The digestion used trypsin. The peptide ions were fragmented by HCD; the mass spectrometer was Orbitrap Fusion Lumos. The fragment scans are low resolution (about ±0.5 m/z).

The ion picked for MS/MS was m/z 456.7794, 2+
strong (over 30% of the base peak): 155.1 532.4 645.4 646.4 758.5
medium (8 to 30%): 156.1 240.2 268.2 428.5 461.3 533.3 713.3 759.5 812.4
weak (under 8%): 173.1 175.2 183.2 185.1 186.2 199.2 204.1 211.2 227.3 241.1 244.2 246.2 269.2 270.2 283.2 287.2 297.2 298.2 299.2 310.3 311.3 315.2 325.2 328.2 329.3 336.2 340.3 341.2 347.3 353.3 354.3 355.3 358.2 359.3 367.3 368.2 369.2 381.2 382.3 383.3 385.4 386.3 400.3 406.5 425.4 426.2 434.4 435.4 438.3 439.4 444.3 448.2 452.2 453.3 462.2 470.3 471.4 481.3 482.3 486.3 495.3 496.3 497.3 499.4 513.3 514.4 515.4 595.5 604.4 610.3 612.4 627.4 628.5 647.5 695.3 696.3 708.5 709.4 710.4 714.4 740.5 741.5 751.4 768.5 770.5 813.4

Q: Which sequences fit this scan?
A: GPIIANTVK, 99%

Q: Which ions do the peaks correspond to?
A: 645.4 is y6 | 532.4 is y5 | 155.1 is b2 | 758.5 is y7 | 646.4 is y6 M+1 | 268.2 is b3 | 759.5 is y7 M+1 | 533.3 is y5 M+1 | 240.2 is a3 | 461.3 is y4 | 428.5 is y8++ | 246.2 is y2 | 347.3 is y3 | 627.4 is y6-H2O | 434.4 is b5-H2O | 462.2 is y4 M+1 | 514.4 is y5-H2O | 381.2 is b4 | 444.3 is y4-NH3

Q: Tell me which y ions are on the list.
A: y2, y3, y4, y5, y6, y7 and y8.

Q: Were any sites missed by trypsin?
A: There are none.